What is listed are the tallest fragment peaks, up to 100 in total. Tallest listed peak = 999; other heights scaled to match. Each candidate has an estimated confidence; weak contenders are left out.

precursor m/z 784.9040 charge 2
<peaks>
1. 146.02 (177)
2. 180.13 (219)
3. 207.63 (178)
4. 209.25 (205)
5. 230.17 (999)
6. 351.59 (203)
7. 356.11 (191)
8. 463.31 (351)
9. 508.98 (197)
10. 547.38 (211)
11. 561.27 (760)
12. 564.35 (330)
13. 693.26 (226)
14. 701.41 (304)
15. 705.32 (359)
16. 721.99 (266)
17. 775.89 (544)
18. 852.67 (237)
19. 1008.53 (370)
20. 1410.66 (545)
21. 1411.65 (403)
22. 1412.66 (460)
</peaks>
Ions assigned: y2 463.31 | y3 564.35 | y4 701.41 | y7 1008.53 | b3 561.27 | b5 705.32 | precursor-H2O 2+ 775.89 | whole tag 230.17
Proposed peptide: [TMT6plex]-SEDGSYHTSK[TMT6plex]
Estimated confidence: almost certain
Other candidates: -
Calculated monoisotopic mass: 1567.7884 Da | Share of listed intensity explained: 52% | Cleavages seen: 5 of 9 | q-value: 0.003 | From protein: Complement C3 (LOC528040, E1B805) | Precursor neutral mass: 1567.793 Da | Order not fixed by the main ion series: S1-D3, G4-S5, S9-K10

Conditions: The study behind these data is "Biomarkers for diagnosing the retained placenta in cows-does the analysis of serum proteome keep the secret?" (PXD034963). Organism(s): Bos taurus. Serum proteins (35 µg) reduced with DTT, alkylated with iodoacetamide, acetone-precipitated, trypsin-digested, TMT sixplex labelled with pooled internal standard; nanoLC on C18 50 cm column, 120 min gradient, Q Exactive DDA. The sample: material: serum; time: 12-24 h after calving; mixed groups: retained placenta and physiologic puerperium samples plus pooled internal standard. Cleavage enzyme: trypsin. Instrument used: Q Exactive.